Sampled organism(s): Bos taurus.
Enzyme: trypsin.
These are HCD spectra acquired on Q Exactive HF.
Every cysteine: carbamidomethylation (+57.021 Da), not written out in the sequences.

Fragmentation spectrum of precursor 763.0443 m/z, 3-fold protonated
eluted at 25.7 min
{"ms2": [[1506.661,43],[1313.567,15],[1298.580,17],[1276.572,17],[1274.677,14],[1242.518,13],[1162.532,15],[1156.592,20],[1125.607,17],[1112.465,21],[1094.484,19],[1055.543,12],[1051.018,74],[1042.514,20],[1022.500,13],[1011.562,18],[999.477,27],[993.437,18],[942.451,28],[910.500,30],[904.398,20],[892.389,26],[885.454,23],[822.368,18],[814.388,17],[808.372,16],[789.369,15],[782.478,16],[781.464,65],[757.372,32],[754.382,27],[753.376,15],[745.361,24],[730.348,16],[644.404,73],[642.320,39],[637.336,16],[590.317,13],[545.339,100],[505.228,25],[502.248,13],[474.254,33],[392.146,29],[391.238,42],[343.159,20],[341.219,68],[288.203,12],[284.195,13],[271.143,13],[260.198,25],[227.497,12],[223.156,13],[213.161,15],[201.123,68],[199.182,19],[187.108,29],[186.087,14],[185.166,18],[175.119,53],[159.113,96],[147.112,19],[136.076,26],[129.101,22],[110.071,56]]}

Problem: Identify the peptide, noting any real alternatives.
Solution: SVGCDRPINYNTEHVGTVLR
Est. probability: 99%
Lower-ranked matches: -

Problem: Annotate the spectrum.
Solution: 545.339 (y5) | 159.113 (a2) | 1051.018 (y18²⁺) | 644.404 (y6) | 201.123 (internal-TV) | 781.464 (y7) | 110.071 (immonium H) | 175.119 (y1) | 1506.661 (b13) | 391.238 (y7²⁺) | 757.372 (prec-NH3³⁺) | 910.500 (y8) | 187.108 (b2) | 999.477 (b9) | 136.076 (immonium Y) | 1042.514 (y18-NH3²⁺) | 822.368 (b14²⁺) | 185.166 (internal-VL-CO) | 1011.562 (y9) | 1276.572 (b11) | 1125.607 (y10) | 213.161 (internal-VL) | 1162.532 (b10) | 1022.500 (y17²⁺) | 288.203 (y2)

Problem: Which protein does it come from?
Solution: Prostaglandin reductase-3 (PTGR3, Q24K16), residues 215 to 234.

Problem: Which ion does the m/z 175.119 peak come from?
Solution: The ion observed at m/z 175.119 is y1. It represents the last residue (R), charge 1+.